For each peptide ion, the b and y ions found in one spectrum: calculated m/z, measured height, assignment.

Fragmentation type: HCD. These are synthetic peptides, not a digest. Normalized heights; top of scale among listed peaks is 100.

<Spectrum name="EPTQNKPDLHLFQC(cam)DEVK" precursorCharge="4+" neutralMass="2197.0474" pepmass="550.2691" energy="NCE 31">
<MZ>147.113 227.103 246.181 375.224 490.251 500.910 543.608 570.275 581.623 588.279 644.821 650.281 657.991 702.335 750.861 778.340 814.909 871.930 925.408 1038.492</MZ>
<intensity>54 13 50 21 23 4 7 7 16 26 40 52 33 16 100 28 4 11 52 40</intensity>
<ion>"y1" "b2" "y2" "y3" "y4" "y12 3+" "y13 3+" "b14 3+" "y14 3+" "y9 2+" "y10 2+" "y5" "y16 3+" "y11 2+" "y12 2+" "y6" "y13 2+" "y14 2+" "y7" "y8"</ion>
</Spectrum>

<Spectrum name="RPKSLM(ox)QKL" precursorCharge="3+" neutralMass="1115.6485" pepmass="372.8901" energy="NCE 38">
<MZ>132.102 191.632 235.148 254.161 260.197 291.690 324.691 382.256 388.255 429.237 469.288 535.291 582.372 648.375 729.408</MZ>
<intensity>33 5 16 100 42 5 19 53 3 4 28 11 24 11 10</intensity>
<ion>"y1" "b3 2+" "b4 2+" "b2" "y2" "b5 2+" "y5 2+" "b3" "y3" "b7 2+" "b4" "y4" "b5" "y5" "b6"</ion>
</Spectrum>

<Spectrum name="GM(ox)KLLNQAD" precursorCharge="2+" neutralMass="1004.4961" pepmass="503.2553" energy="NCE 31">
<MZ>134.045 205.064 205.082 333.159 337.189 401.218 436.737 446.243 447.183 559.327 673.370 801.429 801.446 872.466</MZ>
<intensity>91 42 100 35 50 71 17 74 29 94 66 92 92 2</intensity>
<ion>"y1" "b2" "y2" "b3" "b6 2+" "b7 2+" "b8 2+" "b4" "y4" "b5" "b6" "b7" "y7" "b8"</ion>
</Spectrum>

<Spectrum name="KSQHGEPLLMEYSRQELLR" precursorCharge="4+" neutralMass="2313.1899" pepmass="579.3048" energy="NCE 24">
<MZ>175.119 241.130 269.640 288.203 334.162 382.688 439.230 442.227 451.264 479.922 481.252 495.772 532.796 538.273 549.968 561.292 597.317 625.814 657.675 662.838 667.316 719.380 729.372 775.922 824.448 877.453 917.480 990.537 1193.627</MZ>
<intensity>7 3 4 3 48 15 44 9 5 6 7 40 18 3 86 14 50 6 3 100 34 68 20 15 47 8 4 4 6</intensity>
<ion>"y1" "b4 2+" "b5 2+" "y2" "b6 2+" "b7 2+" "b8 2+" "y10 3+" "y7 2+" "y11 3+" "b4" "b9 2+" "y8 2+" "b5" "y13 3+" "b10 2+" "y9 2+" "b11 2+" "y16 3+" "y10 2+" "b6" "y11 2+" "y18 3+" "y12 2+" "y13 2+" "b8" "y15 2+" "b9" "y9"</ion>
</Spectrum>

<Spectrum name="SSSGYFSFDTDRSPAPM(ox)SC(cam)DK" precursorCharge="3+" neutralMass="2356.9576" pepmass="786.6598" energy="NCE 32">
<MZ>147.113 175.071 262.140 319.125 377.149 422.170 461.194 482.188 509.202 582.760 640.274 656.238 690.798 748.311 753.291 821.845 824.328 865.361 921.380 938.896 1008.412 1020.427 1048.920 1048.938 1092.454 1164.514 1380.588 1495.615</MZ>
<intensity>23 57 17 14 14 27 3 9 36 16 4 3 29 25 61 36 9 96 14 100 10 17 23 23 27 7 3 5</intensity>
<ion>"y1" "b2" "y2" "b4" "y6 2+" "y3" "y8 2+" "b5" "y4" "y10 2+" "y11 2+" "y5" "y12 2+" "y13 2+" "y6" "y14 2+" "y7" "y15 2+" "y8" "y16 2+" "y9" "y17 2+" "b19 2+" "y18 2+" "y19 2+" "y10" "y12" "y13"</ion>
</Spectrum>